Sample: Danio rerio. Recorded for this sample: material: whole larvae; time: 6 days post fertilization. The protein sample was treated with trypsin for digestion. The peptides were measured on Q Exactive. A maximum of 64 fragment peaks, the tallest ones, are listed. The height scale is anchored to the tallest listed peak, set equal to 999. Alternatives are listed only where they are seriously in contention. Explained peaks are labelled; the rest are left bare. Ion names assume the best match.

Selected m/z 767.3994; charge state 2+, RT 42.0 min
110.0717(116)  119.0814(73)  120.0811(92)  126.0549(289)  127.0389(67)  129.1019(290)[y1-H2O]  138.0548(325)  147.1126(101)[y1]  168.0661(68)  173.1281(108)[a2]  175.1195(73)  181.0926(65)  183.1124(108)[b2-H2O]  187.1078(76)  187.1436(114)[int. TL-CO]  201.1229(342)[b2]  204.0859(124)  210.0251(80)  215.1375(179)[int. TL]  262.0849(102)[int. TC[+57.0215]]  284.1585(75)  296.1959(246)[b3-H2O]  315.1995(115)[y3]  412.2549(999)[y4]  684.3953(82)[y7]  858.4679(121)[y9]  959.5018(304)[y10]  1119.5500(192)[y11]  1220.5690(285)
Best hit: VTLTC[+57.0215]TSSGSKPPAK (confident)
Theoretical neutral mass: 1532.7868 Da; Error: -1.7 ppm; Bonds covered: 8 of 14; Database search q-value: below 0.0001; Source protein: Cell adhesion molecule 3 isoform X1 (cadm3, A0AC58H5F7); Protein positions: 162-176; Protein's organism: Danio rerio; Observed mass: 1532.784 Da